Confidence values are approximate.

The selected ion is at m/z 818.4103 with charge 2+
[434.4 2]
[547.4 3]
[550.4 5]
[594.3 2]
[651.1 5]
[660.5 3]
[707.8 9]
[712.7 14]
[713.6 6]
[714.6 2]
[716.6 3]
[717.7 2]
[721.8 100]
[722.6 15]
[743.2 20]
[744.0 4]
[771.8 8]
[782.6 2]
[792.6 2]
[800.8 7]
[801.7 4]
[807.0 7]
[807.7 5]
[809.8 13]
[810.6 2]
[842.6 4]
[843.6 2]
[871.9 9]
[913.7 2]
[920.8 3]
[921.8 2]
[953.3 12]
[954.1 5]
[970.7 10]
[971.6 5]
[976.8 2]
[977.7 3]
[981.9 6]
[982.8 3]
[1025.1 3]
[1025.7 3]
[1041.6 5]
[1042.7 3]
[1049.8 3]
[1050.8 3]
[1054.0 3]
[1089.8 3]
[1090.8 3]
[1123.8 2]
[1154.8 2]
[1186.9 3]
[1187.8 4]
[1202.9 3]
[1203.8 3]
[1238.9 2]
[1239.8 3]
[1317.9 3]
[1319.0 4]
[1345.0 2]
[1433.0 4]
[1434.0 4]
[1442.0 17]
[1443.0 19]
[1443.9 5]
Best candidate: GHPGTHEFLLLDDGK [0.99]
Modifications: none
Calculated mass: 1634.8053 Da
Precursor mass error: +0.5 ppm
Bonds covered: 3 of 14
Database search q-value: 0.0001
From protein: Sedoheptulose-1,7-bisphosphatase, chloroplastic (SELMODRAFT_105333, D8RQS9)
Observed mass: 1634.806 Da
Ions assigned:
- y5, 547.4
- y6, 660.5
- y13++, 721.8
- y13, 1442.0
- y13 isotope, 1443.0

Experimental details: Material from Selaginella moellendorffii was analysed. Recorded for this sample: run type: fraction series; material: green tissue; extract: native protein extract, size exclusion chromatography; fraction: SEC fraction 26. Enzyme: trypsin. The peptides were measured on Orbitrap Fusion Lumos. Fragment m/z values are accurate only to about 0.5.